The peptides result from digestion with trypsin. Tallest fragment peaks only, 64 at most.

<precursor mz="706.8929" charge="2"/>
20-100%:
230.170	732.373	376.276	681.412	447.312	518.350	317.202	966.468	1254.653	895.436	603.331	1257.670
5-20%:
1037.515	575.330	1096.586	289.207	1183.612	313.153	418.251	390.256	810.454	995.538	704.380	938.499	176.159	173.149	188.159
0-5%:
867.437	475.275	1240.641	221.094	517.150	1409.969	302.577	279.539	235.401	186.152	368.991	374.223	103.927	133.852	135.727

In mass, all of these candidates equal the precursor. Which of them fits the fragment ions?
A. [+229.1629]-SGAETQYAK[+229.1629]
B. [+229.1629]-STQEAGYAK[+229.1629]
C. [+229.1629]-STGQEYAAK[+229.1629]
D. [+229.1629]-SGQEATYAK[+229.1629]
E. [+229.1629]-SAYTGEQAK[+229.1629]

C, i.e. [+229.1629]-STGQEYAAK[+229.1629].

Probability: 0.99
Fragment matches:
whole tag	230.170
a1	289.207
b1	317.202
y1	376.276
a2	390.256
b2	418.251
y2	447.312
b3	475.275
y3	518.350
b4	603.331
y4	681.412
a5	704.380
b5	732.373
y5	810.454
a6	867.437
b6	895.436
b7	966.468
y7	995.538
b8	1037.515
y8	1096.586